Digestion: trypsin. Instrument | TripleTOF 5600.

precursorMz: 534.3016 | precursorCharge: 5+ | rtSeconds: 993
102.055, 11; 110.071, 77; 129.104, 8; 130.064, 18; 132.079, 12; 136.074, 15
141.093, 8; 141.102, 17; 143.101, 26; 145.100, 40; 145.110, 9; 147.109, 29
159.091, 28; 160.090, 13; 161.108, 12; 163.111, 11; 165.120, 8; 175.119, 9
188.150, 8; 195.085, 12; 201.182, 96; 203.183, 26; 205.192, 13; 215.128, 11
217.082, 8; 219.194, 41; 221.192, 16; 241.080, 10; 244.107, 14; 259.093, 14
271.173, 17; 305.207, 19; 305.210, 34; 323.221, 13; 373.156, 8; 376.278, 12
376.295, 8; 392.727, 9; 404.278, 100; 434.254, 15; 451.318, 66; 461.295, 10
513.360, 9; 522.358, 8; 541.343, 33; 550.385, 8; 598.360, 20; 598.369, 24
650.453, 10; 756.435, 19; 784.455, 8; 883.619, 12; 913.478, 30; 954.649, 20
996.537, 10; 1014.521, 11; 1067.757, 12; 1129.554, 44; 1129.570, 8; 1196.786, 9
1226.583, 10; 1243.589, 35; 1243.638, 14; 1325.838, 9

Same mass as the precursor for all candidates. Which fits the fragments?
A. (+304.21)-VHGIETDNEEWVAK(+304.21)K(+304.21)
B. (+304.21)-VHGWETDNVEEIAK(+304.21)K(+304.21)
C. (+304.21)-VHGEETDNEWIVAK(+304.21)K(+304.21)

Candidate B. Per candidate, the matched b and y ions number 7 for A, 16 for B and 7 for C.

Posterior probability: 99%
Fragment matches: 404.278 (b1); 110.071 (imm H); 451.318 (y1); 1129.554 (b7); 1243.589 (b8); 305.210 (whole tag); 541.343 (b2); 913.478 (b5); 159.091 (imm W); 598.360 (b3); 954.649 (y3); 271.173 (b2++); 244.107 (int GW); 259.093 (int EE); 1067.757 (y4); 883.619 (y2); 102.055 (imm E); 1014.521 (b6); 996.537 (b6-H2O); 1226.583 (b8-NH3); 241.080 (int EE-H2O); 392.727 (b4++); 1196.786 (y5); 1325.838 (y6); 784.455 (b4); 217.082 (int TD)